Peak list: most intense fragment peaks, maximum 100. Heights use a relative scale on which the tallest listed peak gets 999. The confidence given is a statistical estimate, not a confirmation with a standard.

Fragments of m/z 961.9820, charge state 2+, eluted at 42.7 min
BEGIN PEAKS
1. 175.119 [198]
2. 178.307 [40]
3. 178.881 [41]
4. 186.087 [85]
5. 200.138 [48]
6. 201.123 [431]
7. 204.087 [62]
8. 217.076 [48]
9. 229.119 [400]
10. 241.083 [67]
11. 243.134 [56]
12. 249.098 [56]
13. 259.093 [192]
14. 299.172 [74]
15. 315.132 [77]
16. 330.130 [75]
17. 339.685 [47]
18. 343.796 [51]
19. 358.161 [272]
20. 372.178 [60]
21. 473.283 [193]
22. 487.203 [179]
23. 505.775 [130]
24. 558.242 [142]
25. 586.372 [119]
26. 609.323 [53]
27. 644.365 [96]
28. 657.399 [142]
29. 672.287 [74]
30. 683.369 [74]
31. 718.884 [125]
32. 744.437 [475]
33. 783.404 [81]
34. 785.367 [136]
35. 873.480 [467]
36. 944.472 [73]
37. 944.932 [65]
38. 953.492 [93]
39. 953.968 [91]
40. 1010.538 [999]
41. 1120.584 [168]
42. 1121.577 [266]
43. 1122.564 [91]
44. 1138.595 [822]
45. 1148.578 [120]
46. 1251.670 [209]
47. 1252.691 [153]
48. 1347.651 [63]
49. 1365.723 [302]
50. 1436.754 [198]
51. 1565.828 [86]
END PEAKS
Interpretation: DLEEANIQHESALANLR
Est. probability: 99%
Calculated mass: 1921.9494 Da | Explained intensity: 84% | Bonds covered: 13 of 16 | Order not shown by the fragments: D1-L2, A14-L16
Peak assignments:
175.119 y1
473.283 y4
586.372 y5
657.399 y6
744.437 y7
873.480 y8
1010.538 y9
505.775 y9²⁺
1138.595 y10
1251.670 y11
1365.723 y12
683.369 y12²⁺
1436.754 y13
718.884 y13²⁺
783.404 y14²⁺
229.119 b2
358.161 b3
487.203 b4
558.242 b5
672.287 b6
785.367 b7
1120.584 y10-H2O
1121.577 y10-NH3
201.123 a2
186.087 int(AN)
241.083 int(EE-H2O)
243.134 int(LE)
259.093 int(EE)
299.172 int(ANI)
315.132 int(EAN)
330.130 int(EEA)
372.178 int(LEE)

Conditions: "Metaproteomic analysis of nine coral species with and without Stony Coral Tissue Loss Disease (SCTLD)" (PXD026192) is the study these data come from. Experimental condition: organism: Pseudodiploria strigosa; material: coral nubbin (tissue with skeleton). Protease for the digest: trypsin. The data come from Orbitrap Fusion Lumos.